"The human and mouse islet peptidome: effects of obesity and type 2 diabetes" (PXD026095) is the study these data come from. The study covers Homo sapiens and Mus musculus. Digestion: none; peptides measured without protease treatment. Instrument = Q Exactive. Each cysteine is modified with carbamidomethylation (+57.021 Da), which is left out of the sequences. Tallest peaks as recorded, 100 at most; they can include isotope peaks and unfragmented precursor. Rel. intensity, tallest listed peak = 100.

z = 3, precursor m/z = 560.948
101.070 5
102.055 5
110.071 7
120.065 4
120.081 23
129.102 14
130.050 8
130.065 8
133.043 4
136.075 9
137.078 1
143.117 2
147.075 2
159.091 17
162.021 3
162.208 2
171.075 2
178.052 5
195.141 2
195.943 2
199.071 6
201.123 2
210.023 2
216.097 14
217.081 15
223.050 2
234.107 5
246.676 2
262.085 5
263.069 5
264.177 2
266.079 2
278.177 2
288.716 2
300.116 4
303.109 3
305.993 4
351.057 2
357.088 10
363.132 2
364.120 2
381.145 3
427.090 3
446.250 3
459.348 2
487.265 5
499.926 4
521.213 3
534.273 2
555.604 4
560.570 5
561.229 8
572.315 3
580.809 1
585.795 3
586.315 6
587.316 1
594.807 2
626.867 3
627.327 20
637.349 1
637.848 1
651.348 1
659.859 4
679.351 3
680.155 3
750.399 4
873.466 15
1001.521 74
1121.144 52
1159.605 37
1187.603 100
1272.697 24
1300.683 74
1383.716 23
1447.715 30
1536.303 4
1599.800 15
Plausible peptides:
1. RRAQDFVQWLM(ox)NT	0.99
PTMs: oxidation on M11 | Calculated mass: 1679.8202 Da | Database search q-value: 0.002 | Neutral mass: 1679.822 Da | Residues whose order the peaks leave open: R1-D5, F6-V7
What each peak is:
101.070,imm Q
102.055,y1-H2O
120.065,y1
120.081,imm F
159.091,imm W
216.097,y2-H2O
217.081,y2-NH3
234.107,y2
262.085,int. M(ox)N
363.132,y3-H2O
364.120,y3-NH3
381.145,y3
585.795,b9-NH3++
627.327,b5
873.466,b7
1001.521,b8
1159.605,a9
1187.603,b9
1272.697,a10
1300.683,b10
1383.716,b11-CH4SO
1447.715,b11